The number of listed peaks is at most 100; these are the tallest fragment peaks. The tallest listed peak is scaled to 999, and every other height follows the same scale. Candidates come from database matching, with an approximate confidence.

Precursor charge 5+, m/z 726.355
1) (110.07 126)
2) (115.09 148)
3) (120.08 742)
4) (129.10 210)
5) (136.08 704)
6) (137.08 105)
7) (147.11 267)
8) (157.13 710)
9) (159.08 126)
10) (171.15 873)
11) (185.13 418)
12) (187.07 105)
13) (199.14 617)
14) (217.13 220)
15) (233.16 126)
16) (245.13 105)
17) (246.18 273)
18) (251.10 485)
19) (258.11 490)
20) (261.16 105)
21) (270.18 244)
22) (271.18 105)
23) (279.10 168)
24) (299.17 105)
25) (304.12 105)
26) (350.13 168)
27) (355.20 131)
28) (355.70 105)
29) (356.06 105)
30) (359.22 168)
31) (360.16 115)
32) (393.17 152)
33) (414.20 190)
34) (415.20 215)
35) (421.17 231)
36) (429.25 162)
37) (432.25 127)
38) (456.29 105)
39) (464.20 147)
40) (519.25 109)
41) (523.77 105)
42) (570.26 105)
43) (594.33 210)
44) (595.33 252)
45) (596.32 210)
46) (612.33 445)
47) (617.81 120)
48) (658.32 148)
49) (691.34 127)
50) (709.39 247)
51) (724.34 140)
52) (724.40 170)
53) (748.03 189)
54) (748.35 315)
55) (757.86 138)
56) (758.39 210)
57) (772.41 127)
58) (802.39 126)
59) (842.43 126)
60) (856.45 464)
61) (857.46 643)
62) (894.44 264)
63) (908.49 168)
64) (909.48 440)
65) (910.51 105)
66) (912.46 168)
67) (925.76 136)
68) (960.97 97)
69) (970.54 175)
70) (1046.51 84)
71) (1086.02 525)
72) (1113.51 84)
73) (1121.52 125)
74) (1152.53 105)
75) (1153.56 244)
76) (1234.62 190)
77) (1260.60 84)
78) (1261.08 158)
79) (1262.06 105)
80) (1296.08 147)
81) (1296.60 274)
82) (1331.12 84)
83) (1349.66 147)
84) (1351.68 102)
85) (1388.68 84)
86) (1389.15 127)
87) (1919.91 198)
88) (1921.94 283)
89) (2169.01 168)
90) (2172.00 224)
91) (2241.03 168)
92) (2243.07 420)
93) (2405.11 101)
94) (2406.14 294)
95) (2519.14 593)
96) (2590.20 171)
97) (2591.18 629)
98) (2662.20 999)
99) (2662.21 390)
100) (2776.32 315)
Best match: VVAINDPFIAADYASYMFKYDSTHGQYKGEVK
Confidence: 90%
Molecular formula: C167H243N39O50S; Cleavages seen: 10 of 31; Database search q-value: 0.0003; Observed mass: 3626.739 Da; Stretches of unproven order: I4-D6, I9-H24, Q26-K28, G29-E30
Peak annotations:
y1 +K	147.11
y2 +V	246.18
y4 +GE	432.25
y8	908.49
b2 +VV	199.14
b3 +A	270.18
b6 +IND	612.33
b7 +P	709.39
b8 +F	856.45
b25++	1389.15
y1-H2O	129.10
b6-H2O	594.33
a2	171.15
internal-AAD	258.11
internal-AIN	299.17
internal-ADY	350.13
internal-DPF	360.16
internal-AIND	414.20
internal-AADY	421.17
immonium H	110.07
immonium F	120.08
immonium Y	136.08

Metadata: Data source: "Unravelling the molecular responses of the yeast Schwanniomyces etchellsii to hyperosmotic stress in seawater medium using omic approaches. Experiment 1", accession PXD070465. The sample: organism: Schwanniomyces etchellsii; strain: CECT 11406; material: yeast cells. Proteolytic enzyme: trypsin. What were the spectra measured on? TripleTOF 6600+.